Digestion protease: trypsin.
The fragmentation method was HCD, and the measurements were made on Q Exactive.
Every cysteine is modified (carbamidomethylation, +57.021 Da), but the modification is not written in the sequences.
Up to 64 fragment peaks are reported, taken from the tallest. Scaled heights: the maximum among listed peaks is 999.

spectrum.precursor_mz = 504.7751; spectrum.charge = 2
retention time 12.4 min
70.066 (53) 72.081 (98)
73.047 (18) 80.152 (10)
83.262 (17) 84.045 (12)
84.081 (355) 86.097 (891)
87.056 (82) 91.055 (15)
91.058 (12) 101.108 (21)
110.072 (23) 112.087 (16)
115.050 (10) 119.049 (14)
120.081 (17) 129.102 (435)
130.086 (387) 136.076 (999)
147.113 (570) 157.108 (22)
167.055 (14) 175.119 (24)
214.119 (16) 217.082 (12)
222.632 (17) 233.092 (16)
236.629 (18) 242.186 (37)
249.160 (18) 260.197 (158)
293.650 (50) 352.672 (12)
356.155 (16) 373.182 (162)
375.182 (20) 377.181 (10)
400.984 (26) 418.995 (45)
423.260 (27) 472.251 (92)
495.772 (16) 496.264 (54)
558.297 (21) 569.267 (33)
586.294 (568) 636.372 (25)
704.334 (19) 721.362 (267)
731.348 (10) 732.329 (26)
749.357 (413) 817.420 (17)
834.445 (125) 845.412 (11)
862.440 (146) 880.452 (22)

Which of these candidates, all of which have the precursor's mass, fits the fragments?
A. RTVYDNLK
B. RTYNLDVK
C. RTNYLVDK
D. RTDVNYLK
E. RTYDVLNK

Answer: D
b and y ions with a match: 5 for A, 2 for B, 2 for C, 12 for D and 2 for E.

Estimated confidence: highly likely
Ion assignments: Imm-V 72.08, Imm-K-17 84.08, Imm-L/I 86.10, Imm-N 87.06, Imm-K 101.11, Imm-R-17 112.09, y1-18 129.10, y1-17 130.09, Imm-Y 136.08, y1 147.11, internal VN 214.12, internal TD 217.08, b4^2 236.63, y2-18 242.19, y2 260.20, b5^2 293.65, b3-17 356.16, b3 373.18, b6^2 375.18, internal VNY 377.18, y3 423.26, b4 472.25, p-18^2 495.77, p-17^2 496.26, a5 558.30, b5-17 569.27, b5 586.29, y5 636.37, a6 721.36, b6-18 731.35, b6-17 732.33, b6 749.36, a7 834.45, b7-17 845.41, b7 862.44